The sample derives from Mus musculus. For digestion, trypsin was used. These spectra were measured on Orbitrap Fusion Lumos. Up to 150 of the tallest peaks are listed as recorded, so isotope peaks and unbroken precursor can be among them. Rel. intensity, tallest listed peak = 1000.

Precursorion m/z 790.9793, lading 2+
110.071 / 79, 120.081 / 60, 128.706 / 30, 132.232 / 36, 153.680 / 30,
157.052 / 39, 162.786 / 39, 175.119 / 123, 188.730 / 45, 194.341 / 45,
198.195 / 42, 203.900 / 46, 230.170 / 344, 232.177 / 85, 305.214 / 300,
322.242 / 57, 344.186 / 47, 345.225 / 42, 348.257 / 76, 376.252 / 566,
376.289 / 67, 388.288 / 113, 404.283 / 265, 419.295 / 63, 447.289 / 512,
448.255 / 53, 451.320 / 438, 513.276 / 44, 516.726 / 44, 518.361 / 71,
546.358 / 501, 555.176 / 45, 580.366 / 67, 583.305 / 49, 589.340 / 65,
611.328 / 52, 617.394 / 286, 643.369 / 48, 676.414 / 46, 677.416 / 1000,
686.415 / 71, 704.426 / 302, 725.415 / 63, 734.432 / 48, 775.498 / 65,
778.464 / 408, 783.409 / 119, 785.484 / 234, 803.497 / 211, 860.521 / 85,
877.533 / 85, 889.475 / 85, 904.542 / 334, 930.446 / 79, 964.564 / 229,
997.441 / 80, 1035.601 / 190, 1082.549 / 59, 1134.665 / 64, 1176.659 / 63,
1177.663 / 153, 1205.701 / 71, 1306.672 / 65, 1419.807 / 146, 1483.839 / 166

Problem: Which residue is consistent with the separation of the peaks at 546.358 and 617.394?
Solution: The interval measures 71.036 and matches alanine (A), residue mass 71.037.

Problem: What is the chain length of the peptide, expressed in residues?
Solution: 10 residues long.

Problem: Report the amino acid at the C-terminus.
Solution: Lysine (K).

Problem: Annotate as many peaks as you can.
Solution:
451.320	y1
580.366	y2
677.416	y3
778.464	y4
877.533	y5
964.564	y6
1035.601	y7
1134.665	y8
1205.701	y9
376.252	b1
447.289	b2
546.358	b3
617.394	b4
704.426	b5
803.497	b6
904.542	b7
686.415	b5-H2O
785.484	b6-H2O
348.257	a1
419.295	a2
518.361	a3
775.498	a6
305.214	whole tag

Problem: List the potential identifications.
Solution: [+304.2071]-AAVASVTPEK[+304.2071]
Chance of being right: 99%

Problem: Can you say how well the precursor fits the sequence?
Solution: We calculate m/z 790.9788, so the error is +0.6 ppm.

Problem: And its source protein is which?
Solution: Rho guanine nucleotide exchange factor 2 (Arhgef2, Q60875), residues 789 to 798.

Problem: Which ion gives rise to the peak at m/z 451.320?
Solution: The ion at m/z 451.320 is y1, corresponding to the last residue (K), charge 1+.

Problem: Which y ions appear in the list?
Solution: y1, y2, y3, y4, y5, y6, y7, y8 and y9.